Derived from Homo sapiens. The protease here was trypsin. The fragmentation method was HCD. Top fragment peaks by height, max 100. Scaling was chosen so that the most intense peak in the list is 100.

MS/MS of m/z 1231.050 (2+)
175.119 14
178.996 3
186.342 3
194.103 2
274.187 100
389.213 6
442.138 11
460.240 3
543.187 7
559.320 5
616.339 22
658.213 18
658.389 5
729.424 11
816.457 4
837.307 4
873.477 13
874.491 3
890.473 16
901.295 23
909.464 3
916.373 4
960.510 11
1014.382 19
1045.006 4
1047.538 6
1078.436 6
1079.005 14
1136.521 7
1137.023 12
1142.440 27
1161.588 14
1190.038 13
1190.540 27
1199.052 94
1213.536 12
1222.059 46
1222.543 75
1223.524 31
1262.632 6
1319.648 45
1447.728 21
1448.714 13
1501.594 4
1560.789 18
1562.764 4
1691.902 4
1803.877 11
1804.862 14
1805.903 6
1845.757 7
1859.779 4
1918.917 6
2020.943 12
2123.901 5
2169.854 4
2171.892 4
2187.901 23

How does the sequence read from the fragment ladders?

The precursor at m/z 1231.050, charge 2+, has a neutral mass of 2460.085 Da.

The y ions, taken from the C-terminus, build up from water plus a proton (19.018):
y1 175.119: +156.101 = R
y2 274.187: +99.068 = V
y3 389.213: +115.026 = D
y5 559.320: +170.107 = a gap that fits A + V, or G + L/I (order open)
y6 616.339: +57.019 = G
y7 729.424: +113.085 = L/I
y8 816.457: +87.033 = S
y9 873.477: +57.020 = G
y10 960.510: +87.033 = S
y11 1047.538: +87.028 = S
y12 1161.588: +114.050 = N
y13 1262.632: +101.044 = T
y14 1319.648: +57.016 = G
y16 1560.789: +241.141 = a gap that fits L/I + Q (order open)
y18 1803.877: +243.088 = a gap that fits D + Q, or E + N, or G + W (order open)
y19 1918.917: +115.040 = D
What remains between the final y ion and the whole peptide (MH+)? 542.18 = an unread stretch

Starting from a proton (1.007), the b series reads from the N-terminus:
b ion 442.138: +441.131 = an unread stretch
b ion 543.187: +101.049 = T
b ion 658.213: +115.026 = D
b ion 901.295: +243.082 = a gap that fits D + Q, or E + N, or G + W (order open)
b ion 1014.382: +113.087 = L/I
b ion 1142.440: +128.058 = Q
b ion 1501.594: +359.154 = an unread stretch
b ion 1845.757: +344.163 = an unread stretch
b ion 2187.901: +342.144 = an unread stretch
Between the last b ion and the whole peptide (MH+ - H2O): 255.18 = a gap that fits R + V (order open)

The steps fix [441.131]TD[243.082]LQGTNSSGSLG[170.107]DVR, where a mass stands for residues that they leave open. L is written for L/I.

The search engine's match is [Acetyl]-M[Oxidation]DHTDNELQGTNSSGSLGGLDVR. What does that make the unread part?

441.131: [Acetyl]-M[Oxidation]DH, 441.132 by calculation
243.082: NE, 243.086 by calculation
170.107: GL, 170.106 by calculation
Calculated mass 2460.082 Da; observed 2460.085 Da.

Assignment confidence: 0.99
Assignments: 175.119 is y1, 274.187 is y2, 389.213 is y3, 442.138 is b3, 543.187 is b4, 559.320 is y5, 616.339 is y6, 658.213 is b5, 729.424 is y7, 816.457 is y8, 873.477 is y9, 901.295 is b7, 960.510 is y10, 1014.382 is b8, 1047.538 is y11, 1078.436 is b9-CH4SO, 1079.005 is y21²⁺, 1136.521 is y22²⁺, 1137.023 is y22²⁺ isotope, 1142.440 is b9, 1161.588 is y12, 1199.052 is precursor-CH4SO²⁺, 1222.543 is precursor-NH3²⁺, 1262.632 is y13, 1319.648 is y14, 1447.728 is y15, 1501.594 is b13, 1560.789 is y16, 1803.877 is y18, 1845.757 is b17, 1918.917 is y19, 2123.901 is b21-CH4SO, 2187.901 is b21